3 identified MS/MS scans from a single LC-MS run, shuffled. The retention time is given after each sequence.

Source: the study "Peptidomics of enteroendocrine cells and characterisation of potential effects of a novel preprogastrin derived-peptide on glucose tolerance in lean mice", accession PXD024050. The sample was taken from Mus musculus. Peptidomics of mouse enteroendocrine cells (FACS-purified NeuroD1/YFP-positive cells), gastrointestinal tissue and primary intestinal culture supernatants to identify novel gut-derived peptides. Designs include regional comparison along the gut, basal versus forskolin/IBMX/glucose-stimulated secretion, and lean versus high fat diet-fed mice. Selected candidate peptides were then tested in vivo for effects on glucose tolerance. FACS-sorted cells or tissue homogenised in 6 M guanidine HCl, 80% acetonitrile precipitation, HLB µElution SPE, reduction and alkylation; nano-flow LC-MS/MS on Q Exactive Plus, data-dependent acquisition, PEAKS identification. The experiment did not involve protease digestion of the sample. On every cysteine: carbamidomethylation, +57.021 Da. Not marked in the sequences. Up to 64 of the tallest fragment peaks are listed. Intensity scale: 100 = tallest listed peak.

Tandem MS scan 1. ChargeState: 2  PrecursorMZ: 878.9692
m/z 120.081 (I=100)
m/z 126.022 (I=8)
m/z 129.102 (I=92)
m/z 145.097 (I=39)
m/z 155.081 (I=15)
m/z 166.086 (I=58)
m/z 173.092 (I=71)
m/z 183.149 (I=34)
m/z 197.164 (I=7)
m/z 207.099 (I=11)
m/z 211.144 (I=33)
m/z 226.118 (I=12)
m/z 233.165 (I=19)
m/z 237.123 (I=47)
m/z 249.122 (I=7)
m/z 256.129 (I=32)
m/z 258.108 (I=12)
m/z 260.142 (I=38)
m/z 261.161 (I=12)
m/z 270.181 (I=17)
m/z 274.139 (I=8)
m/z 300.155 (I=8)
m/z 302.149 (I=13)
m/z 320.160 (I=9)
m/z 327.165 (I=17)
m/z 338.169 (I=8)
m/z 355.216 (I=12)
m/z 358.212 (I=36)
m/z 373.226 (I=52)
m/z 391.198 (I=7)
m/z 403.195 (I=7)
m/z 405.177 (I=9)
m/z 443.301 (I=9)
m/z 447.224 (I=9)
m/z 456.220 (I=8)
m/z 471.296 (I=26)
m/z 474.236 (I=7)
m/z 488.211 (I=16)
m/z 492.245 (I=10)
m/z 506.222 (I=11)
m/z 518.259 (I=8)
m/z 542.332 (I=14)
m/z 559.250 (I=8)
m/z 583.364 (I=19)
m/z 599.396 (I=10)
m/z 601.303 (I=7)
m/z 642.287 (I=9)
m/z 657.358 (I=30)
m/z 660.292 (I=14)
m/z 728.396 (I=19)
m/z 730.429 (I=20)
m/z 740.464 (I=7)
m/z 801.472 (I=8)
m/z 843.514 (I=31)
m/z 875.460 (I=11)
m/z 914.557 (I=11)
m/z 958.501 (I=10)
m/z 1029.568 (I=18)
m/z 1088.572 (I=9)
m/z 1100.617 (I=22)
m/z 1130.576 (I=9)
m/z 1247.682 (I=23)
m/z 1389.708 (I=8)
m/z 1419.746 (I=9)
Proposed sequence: MKLPIFIADAFTATAF (confidence 0.99)
Ion assignments:
m/z 120.081 (I=100) "imm(F)"
m/z 126.022 (I=8) "?"
m/z 129.102 (I=92) "?"
m/z 145.097 (I=39) "?"
m/z 155.081 (I=15) "?"
m/z 166.086 (I=58) "y1"
m/z 173.092 (I=71) "?"
m/z 183.149 (I=34) "?"
m/z 197.164 (I=7) "?"
m/z 207.099 (I=11) "?"
m/z 211.144 (I=33) "?"
m/z 226.118 (I=12) "?"
m/z 233.165 (I=19) "?"
m/z 237.123 (I=47) "y2"
m/z 249.122 (I=7) "?"
m/z 256.129 (I=32) "internal-TAT-H2O"
m/z 258.108 (I=12) "internal-ADA"
m/z 260.142 (I=38) "b2"
m/z 261.161 (I=12) "?"
m/z 270.181 (I=17) "?"
m/z 274.139 (I=8) "internal-TAT"
m/z 300.155 (I=8) "internal-IAD"
m/z 302.149 (I=13) "?"
m/z 320.160 (I=9) "y3-H2O"
m/z 327.165 (I=17) "?"
m/z 338.169 (I=8) "y3"
m/z 355.216 (I=12) "b3-H2O"
m/z 358.212 (I=36) "internal-PIF"
m/z 373.226 (I=52) "b3"
m/z 391.198 (I=7) "y4-H2O"
m/z 403.195 (I=7) "?"
m/z 405.177 (I=9) "internal-ADAF"
m/z 443.301 (I=9) "?"
m/z 447.224 (I=9) "internal-FIAD"
m/z 456.220 (I=8) "?"
m/z 471.296 (I=26) "internal-LPIF"
m/z 474.236 (I=7) "?"
m/z 488.211 (I=16) "?"
m/z 492.245 (I=10) "y5-H2O"
m/z 506.222 (I=11) "?"
m/z 518.259 (I=8) "?"
m/z 542.332 (I=14) "internal-PIFIA"
m/z 559.250 (I=8) "?"
m/z 583.364 (I=19) "b5"
m/z 599.396 (I=10) "?"
m/z 601.303 (I=7) "?"
m/z 642.287 (I=9) "?"
m/z 657.358 (I=30) "internal-PIFIAD"
m/z 660.292 (I=14) "?"
m/z 728.396 (I=19) "?"
m/z 730.429 (I=20) "b6"
m/z 740.464 (I=7) "?"
m/z 801.472 (I=8) "?"
m/z 843.514 (I=31) "b7"
m/z 875.460 (I=11) "?"
m/z 914.557 (I=11) "b8"
m/z 958.501 (I=10) "?"
m/z 1029.568 (I=18) "b9"
m/z 1088.572 (I=9) "?"
m/z 1100.617 (I=22) "b10"
m/z 1130.576 (I=9) "?"
m/z 1247.682 (I=23) "b11"
m/z 1389.708 (I=8) "?"
m/z 1419.746 (I=9) "b13"
Eluted at 87.3 min

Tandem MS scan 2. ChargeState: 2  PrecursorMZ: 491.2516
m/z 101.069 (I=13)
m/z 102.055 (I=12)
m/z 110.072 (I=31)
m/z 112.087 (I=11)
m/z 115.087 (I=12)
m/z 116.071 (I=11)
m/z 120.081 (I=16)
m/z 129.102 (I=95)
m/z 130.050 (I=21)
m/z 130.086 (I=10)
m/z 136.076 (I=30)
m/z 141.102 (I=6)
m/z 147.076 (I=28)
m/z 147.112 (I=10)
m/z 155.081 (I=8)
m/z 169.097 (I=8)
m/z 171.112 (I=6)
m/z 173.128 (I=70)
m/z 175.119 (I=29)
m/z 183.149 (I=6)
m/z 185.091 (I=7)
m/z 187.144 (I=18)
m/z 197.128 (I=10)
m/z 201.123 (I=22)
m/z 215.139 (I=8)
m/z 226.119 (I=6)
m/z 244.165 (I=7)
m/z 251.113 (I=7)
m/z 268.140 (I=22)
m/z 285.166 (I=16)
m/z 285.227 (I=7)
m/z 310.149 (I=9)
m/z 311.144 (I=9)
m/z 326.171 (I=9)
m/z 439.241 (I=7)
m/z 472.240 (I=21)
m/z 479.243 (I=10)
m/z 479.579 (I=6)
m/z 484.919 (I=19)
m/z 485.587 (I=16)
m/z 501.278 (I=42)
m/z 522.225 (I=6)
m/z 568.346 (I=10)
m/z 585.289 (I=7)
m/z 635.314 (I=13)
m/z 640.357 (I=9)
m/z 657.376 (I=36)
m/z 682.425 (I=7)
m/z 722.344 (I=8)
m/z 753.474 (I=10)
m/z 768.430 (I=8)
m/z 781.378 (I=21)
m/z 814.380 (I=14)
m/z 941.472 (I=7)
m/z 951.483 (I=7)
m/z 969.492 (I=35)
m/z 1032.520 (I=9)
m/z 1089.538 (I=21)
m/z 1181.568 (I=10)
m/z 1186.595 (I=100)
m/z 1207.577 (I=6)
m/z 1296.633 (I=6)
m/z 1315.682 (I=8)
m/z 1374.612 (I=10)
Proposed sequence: SLATHPDIQ (confidence 0.90)
Ion assignments:
m/z 101.069 (I=13) "imm(Q)"
m/z 102.055 (I=12) "?"
m/z 110.072 (I=31) "imm(H)"
m/z 112.087 (I=11) "?"
m/z 115.087 (I=12) "?"
m/z 116.071 (I=11) "?"
m/z 120.081 (I=16) "?"
m/z 129.102 (I=95) "?"
m/z 130.050 (I=21) "y1-NH3"
m/z 130.086 (I=10) "?"
m/z 136.076 (I=30) "?"
m/z 141.102 (I=6) "?"
m/z 147.076 (I=28) "y1"
m/z 147.112 (I=10) "?"
m/z 155.081 (I=8) "?"
m/z 169.097 (I=8) "?"
m/z 171.112 (I=6) "?"
m/z 173.128 (I=70) "a2"
m/z 175.119 (I=29) "?"
m/z 183.149 (I=6) "?"
m/z 185.091 (I=7) "?"
m/z 187.144 (I=18) "?"
m/z 197.128 (I=10) "?"
m/z 201.123 (I=22) "b2"
m/z 215.139 (I=8) "?"
m/z 226.119 (I=6) "?"
m/z 244.165 (I=7) "a3"
m/z 251.113 (I=7) "?"
m/z 268.140 (I=22) "?"
m/z 285.166 (I=16) "?"
m/z 285.227 (I=7) "?"
m/z 310.149 (I=9) "internal-ATH"
m/z 311.144 (I=9) "?"
m/z 326.171 (I=9) "internal-PDI"
m/z 439.241 (I=7) "?"
m/z 472.240 (I=21) "y4"
m/z 479.243 (I=10) "?"
m/z 479.579 (I=6) "?"
m/z 484.919 (I=19) "?"
m/z 485.587 (I=16) "?"
m/z 501.278 (I=42) "?"
m/z 522.225 (I=6) "?"
m/z 568.346 (I=10) "?"
m/z 585.289 (I=7) "?"
m/z 635.314 (I=13) "?"
m/z 640.357 (I=9) "?"
m/z 657.376 (I=36) "?"
m/z 682.425 (I=7) "?"
m/z 722.344 (I=8) "b7"
m/z 753.474 (I=10) "?"
m/z 768.430 (I=8) "?"
m/z 781.378 (I=21) "y7"
m/z 814.380 (I=14) "?"
m/z 941.472 (I=7) "?"
m/z 951.483 (I=7) "?"
m/z 969.492 (I=35) "?"
m/z 1032.520 (I=9) "?"
m/z 1089.538 (I=21) "?"
m/z 1181.568 (I=10) "?"
m/z 1186.595 (I=100) "?"
m/z 1207.577 (I=6) "?"
m/z 1296.633 (I=6) "?"
m/z 1315.682 (I=8) "?"
m/z 1374.612 (I=10) "?"
Eluted at 35.4 min

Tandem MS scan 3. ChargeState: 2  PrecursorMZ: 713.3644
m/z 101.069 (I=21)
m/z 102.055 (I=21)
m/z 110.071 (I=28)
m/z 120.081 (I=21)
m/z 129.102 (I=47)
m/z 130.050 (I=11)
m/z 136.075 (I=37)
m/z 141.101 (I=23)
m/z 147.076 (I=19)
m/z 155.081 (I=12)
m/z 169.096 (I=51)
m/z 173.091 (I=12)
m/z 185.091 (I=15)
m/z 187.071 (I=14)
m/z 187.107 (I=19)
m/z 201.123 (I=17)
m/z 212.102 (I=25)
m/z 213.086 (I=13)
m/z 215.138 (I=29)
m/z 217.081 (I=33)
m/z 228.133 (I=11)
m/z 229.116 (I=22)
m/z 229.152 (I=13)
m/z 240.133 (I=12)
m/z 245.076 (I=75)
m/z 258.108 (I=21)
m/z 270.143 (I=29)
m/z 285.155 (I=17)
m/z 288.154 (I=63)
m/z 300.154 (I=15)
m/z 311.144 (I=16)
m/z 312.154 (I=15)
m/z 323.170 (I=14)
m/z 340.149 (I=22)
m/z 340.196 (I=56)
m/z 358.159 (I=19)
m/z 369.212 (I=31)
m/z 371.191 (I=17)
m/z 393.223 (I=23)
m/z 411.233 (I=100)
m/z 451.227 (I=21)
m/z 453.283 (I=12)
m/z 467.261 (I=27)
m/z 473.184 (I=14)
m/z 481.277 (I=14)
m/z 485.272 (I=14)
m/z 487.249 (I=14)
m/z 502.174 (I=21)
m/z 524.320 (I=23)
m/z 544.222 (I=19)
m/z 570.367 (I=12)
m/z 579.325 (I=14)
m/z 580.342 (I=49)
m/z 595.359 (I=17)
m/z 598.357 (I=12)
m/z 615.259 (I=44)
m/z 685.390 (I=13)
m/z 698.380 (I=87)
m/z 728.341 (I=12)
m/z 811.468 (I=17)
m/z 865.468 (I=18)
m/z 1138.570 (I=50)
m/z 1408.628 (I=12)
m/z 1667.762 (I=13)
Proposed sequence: DEIDAALPNKAPAT (confidence 0.99)
Ion assignments:
m/z 101.069 (I=21) "?"
m/z 102.055 (I=21) "y1-H2O"
m/z 110.071 (I=28) "?"
m/z 120.081 (I=21) "?"
m/z 129.102 (I=47) "?"
m/z 130.050 (I=11) "?"
m/z 136.075 (I=37) "?"
m/z 141.101 (I=23) "?"
m/z 147.076 (I=19) "?"
m/z 155.081 (I=12) "?"
m/z 169.096 (I=51) "?"
m/z 173.091 (I=12) "y2-H2O"
m/z 185.091 (I=15) "?"
m/z 187.071 (I=14) "?"
m/z 187.107 (I=19) "?"
m/z 201.123 (I=17) "?"
m/z 212.102 (I=25) "?"
m/z 213.086 (I=13) "?"
m/z 215.138 (I=29) "?"
m/z 217.081 (I=33) "a2"
m/z 228.133 (I=11) "?"
m/z 229.116 (I=22) "?"
m/z 229.152 (I=13) "?"
m/z 240.133 (I=12) "internal-APA"
m/z 245.076 (I=75) "b2"
m/z 258.108 (I=21) "internal-DAA"
m/z 270.143 (I=29) "y3-H2O"
m/z 285.155 (I=17) "?"
m/z 288.154 (I=63) "y3"
m/z 300.154 (I=15) "internal-IDA"
m/z 311.144 (I=16) "?"
m/z 312.154 (I=15) "?"
m/z 323.170 (I=14) "?"
m/z 340.149 (I=22) "b3-H2O"
m/z 340.196 (I=56) "internal-PNK"
m/z 358.159 (I=19) "b3"
m/z 369.212 (I=31) "?"
m/z 371.191 (I=17) "internal-IDAA"
m/z 393.223 (I=23) "?"
m/z 411.233 (I=100) "internal-PNKA"
m/z 451.227 (I=21) "?"
m/z 453.283 (I=12) "internal-LPNK"
m/z 467.261 (I=27) "?"
m/z 473.184 (I=14) "b4"
m/z 481.277 (I=14) "?"
m/z 485.272 (I=14) "?"
m/z 487.249 (I=14) "?"
m/z 502.174 (I=21) "?"
m/z 524.320 (I=23) "?"
m/z 544.222 (I=19) "b5"
m/z 570.367 (I=12) "?"
m/z 579.325 (I=14) "internal-PNKAPA"
m/z 580.342 (I=49) "?"
m/z 595.359 (I=17) "?"
m/z 598.357 (I=12) "?"
m/z 615.259 (I=44) "b6"
m/z 685.390 (I=13) "?"
m/z 698.380 (I=87) "y7"
m/z 728.341 (I=12) "b7"
m/z 811.468 (I=17) "y8"
m/z 865.468 (I=18) "y9-NH3"
m/z 1138.570 (I=50) "b11"
m/z 1408.628 (I=12) "?"
m/z 1667.762 (I=13) "?"
Eluted at 45.8 min